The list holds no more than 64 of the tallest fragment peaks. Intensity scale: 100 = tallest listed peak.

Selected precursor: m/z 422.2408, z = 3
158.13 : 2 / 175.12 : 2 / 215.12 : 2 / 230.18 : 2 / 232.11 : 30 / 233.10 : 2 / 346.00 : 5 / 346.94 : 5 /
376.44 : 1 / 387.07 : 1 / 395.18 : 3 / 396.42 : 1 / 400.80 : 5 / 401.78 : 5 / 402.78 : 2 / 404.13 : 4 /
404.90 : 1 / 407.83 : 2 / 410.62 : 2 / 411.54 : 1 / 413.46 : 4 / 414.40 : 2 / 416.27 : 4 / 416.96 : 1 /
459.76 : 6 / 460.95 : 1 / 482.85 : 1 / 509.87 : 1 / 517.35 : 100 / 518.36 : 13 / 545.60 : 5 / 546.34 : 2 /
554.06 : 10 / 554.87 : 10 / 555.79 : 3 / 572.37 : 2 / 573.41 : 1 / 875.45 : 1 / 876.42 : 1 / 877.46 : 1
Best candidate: (+229.16)-DSLFILDGR
Certainty: tentative
Close rivals: (+229.16)-AIYLDIDGR (tentative)
More than one peptide fits the precursor and some of the fragments.
Matched peaks (best match): 232.11 y2; 459.76 b6++; 404.13 a2; 517.35 b7++ or a3; 416.27 precursor-H2O+++

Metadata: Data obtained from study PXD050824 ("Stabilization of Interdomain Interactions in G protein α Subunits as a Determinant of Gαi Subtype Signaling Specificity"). Species sampled: Homo sapiens. For digestion, trypsin was used. Fragment spectra were generated by CID and measured on Orbitrap Fusion. MS2 resolution: low (0.5 m/z tolerance).